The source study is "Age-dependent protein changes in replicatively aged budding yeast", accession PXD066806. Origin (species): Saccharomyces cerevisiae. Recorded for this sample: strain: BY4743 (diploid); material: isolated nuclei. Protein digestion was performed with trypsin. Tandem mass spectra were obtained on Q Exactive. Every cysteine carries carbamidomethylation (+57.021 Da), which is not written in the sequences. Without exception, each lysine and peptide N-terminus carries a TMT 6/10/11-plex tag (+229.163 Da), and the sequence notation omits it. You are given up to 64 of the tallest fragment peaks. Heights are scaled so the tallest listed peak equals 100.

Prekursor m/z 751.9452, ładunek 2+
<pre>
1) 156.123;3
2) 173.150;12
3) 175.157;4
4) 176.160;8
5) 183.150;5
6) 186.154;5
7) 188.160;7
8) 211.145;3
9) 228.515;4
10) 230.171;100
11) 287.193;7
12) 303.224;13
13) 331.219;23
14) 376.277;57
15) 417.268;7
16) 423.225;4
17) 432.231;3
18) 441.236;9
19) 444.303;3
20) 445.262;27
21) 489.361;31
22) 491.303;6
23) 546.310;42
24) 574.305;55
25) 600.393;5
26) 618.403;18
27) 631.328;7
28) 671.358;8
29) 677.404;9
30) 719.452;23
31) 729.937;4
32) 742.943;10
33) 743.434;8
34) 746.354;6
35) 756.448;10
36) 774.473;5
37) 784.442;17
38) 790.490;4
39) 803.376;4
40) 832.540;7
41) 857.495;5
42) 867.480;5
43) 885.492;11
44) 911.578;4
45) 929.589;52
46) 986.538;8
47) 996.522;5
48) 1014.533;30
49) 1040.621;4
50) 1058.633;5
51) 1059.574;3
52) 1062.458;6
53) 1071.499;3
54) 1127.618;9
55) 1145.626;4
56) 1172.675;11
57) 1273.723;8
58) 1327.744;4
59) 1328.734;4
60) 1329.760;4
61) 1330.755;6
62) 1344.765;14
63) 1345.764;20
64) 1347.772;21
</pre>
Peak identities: [(376.277, "y1+"), (489.361, "y2+"), (618.403, "y3+"), (719.452, "y4+"), (832.540, "y5+"), (929.589, "y6+"), (1058.633, "y7+"), (1172.675, "y8+"), (331.219, "b1+"), (445.262, "b2+"), (574.305, "b3+"), (671.358, "b4+"), (784.442, "b5+"), (885.492, "b6+"), (1014.533, "b7+"), (1127.618, "b8+"), (600.393, "y3-H2O+"), (911.578, "y6-H2O+"), (1040.621, "y7-H2O+"), (867.480, "b6-H2O+"), (996.522, "b7-H2O+"), (303.224, "a1+"), (417.268, "a2+"), (546.310, "a3+"), (756.448, "a5+"), (857.495, "a6+"), (986.538, "a7+"), (742.943, "p-H2O++"), (743.434, "p-NH3++"), (183.150, "internal-PL-CO"), (211.145, "internal-PL"), (441.236, "internal-EPLT"), (230.171, "whole tag")]
Call: TNEPLTEIK
Reliability: 99%
Chemical formula: C61[13C]8H117N13[15N]2O21
Share of listed intensity explained: 76%
Bond coverage: 8 of 8
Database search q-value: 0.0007
Organism: Saccharomyces cerevisiae
Precursor neutral mass: 1501.876 Da
Order not shown by the fragments: none